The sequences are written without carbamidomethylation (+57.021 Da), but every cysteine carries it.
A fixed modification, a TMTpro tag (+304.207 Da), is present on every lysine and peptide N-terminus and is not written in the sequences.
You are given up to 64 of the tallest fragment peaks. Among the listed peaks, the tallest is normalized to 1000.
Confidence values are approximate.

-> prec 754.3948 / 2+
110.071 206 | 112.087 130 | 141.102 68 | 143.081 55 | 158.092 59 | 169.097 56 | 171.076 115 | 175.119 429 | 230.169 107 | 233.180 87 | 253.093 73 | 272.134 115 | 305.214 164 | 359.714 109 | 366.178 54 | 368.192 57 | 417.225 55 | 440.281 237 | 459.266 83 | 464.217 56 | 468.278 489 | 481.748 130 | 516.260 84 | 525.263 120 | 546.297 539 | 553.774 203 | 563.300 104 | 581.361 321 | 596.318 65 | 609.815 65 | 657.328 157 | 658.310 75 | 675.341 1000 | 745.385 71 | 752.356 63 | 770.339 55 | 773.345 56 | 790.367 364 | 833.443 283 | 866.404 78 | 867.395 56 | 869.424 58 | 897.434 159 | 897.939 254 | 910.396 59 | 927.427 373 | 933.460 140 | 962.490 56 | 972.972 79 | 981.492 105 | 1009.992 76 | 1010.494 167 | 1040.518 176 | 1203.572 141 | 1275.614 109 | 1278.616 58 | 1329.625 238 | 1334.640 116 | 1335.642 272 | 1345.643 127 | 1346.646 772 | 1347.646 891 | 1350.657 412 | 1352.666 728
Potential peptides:
* YLHDESGLNR | 99%
Mods: only the fixed ones | Chemical formula: C59[13C]7H103N17[15N]2O21 | Precursor error: -0.1 ppm | Backbone bonds with an ion: 8 of 9 | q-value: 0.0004 | Measured neutral mass: 1506.775 Da | Order not fixed by the main ion series: L8-N9
Explained peaks: 675.341 (y(6)); 546.297 (y(5)); 468.278 (b(1)); 175.119 (y(1)); 927.427 (y(8)); 790.367 (y(7)); 581.361 (b(2)); 833.443 (b(4)); 440.281 (a(1)); 110.071 (immonium H); 553.774 (b(7)++); 1040.518 (y(9)); 305.214 (whole tag); 657.328 (y(6)-H2O); 481.748 (b(5)++); 112.087 (immonium R-NH3); 525.263 (b(6)++); 272.134 (y(2)-NH3); 516.260 (b(6)-H2O++); 459.266 (y(4)); 658.310 (y(6)-NH3); 253.093 (HD internal); 745.385 (precursor-H2O++); 158.092 (y(1)-NH3); 910.396 (y(8)-NH3); 773.345 (y(7)-NH3); 464.217 (y(8)++); 962.490 (b(5)); 366.178 (LHD internal)

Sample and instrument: Source species: Homo sapiens. The sample: run type: fraction series; material: spinal cord tissue; extract: high-pH reversed-phase peptide fraction; fraction: 55. The enzyme used for digestion was trypsin. Measured on Orbitrap Astral (HCD).